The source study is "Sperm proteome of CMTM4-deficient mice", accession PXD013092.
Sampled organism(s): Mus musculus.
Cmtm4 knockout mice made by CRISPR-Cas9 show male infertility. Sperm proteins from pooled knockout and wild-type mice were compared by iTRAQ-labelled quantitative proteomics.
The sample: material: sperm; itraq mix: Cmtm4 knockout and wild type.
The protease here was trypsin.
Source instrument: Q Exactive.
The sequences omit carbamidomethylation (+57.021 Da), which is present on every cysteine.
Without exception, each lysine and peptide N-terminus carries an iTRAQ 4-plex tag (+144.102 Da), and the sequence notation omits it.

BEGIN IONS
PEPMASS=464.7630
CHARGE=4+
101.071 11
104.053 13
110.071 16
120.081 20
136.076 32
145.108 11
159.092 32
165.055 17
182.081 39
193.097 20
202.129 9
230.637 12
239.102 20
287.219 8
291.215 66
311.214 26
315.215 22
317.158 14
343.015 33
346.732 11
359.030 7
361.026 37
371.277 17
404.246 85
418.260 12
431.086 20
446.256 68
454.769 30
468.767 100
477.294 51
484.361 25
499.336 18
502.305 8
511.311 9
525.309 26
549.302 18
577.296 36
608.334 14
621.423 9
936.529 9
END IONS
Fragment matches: 291.215 -> y1+ +K, 477.294 -> y2+ +W, 608.334 -> y3+ +M, 371.277 -> b2+ +LI, 484.361 -> b3+ +I, 621.423 -> b4+ +H, 311.214 -> b4++, 346.732 -> b5++ +A, 404.246 -> b6++ +D, 936.529 -> b7+ +E, 468.767 -> b7++, 525.309 -> b8++ +L, 230.637 -> y2-NH3++, 101.071 -> Q immonium, 104.053 -> M immonium, 110.071 -> H immonium, 159.092 -> W immonium, 145.108 -> intact tag
Assignment: LIIHADELAQMWK, probability 99%
Chemical formula: C80[13C]6H138N20[15N]2O21S; Calculated mass: 1855.0270 Da; Cleavages seen: 10 of 12; Protein: Ropporin-1 (Ropn1, Q9ESG2); Position in protein: 83-95; Species: Mus musculus; Stretches of unproven order: L1-I2, A9-Q10